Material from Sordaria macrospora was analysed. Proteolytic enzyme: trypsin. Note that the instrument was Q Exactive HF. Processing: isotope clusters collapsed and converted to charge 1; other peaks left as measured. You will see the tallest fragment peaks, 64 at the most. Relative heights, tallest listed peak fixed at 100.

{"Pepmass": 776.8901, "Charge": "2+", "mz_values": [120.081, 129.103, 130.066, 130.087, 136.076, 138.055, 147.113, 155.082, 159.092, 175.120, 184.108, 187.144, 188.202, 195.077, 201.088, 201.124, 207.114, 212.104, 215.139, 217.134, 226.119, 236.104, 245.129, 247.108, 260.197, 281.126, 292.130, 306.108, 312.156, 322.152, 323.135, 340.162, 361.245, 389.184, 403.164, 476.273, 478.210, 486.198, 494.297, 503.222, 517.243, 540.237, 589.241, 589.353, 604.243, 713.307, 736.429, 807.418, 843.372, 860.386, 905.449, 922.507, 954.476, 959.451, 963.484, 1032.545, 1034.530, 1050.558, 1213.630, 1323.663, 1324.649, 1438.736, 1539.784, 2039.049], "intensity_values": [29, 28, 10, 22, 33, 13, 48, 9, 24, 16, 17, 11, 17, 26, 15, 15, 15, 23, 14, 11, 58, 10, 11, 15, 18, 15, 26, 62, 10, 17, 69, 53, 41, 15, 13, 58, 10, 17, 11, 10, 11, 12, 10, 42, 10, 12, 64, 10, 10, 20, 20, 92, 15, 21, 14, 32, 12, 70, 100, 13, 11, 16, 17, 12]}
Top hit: NPQYQWFIDTLK
Confidence: 99%
Other contenders: none
PTMs: none; Molecular formula: C74H105N17O20; Theoretical neutral mass: 1551.7722 Da; Precursor mass error: -4.2 ppm; Protein's organism: Sordaria macrospora; Residues the ladder does not order: none
Peak assignments:
* 147.113 = y1
* 260.197 = y2
* 361.245 = y3
* 476.273 = y4
* 589.353 = y5
* 736.429 = y6
* 922.507 = y7
* 1050.558 = y8
* 1213.630 = y9
* 1438.736 = y11
* 212.104 = b2
* 340.162 = b3
* 503.222 = b4
* 129.103 = y1-H2O
* 130.087 = y1-NH3
* 1032.545 = y8-H2O
* 1323.663 = y10-H2O
* 1324.649 = y10-NH3
* 195.077 = b2-NH3
* 322.152 = b3-H2O
* 323.135 = b3-NH3
* 486.198 = b4-NH3
* 184.108 = a2
* 187.144 = internal TL-CO
* 215.139 = internal TL
* 226.119 = internal PQ
* 292.130 = internal QY
* 389.184 = internal PQY
* 478.210 = internal YQW
* 517.243 = internal PQYQ
* 120.081 = imm(F)
* 136.076 = imm(Y)
* 159.092 = imm(W)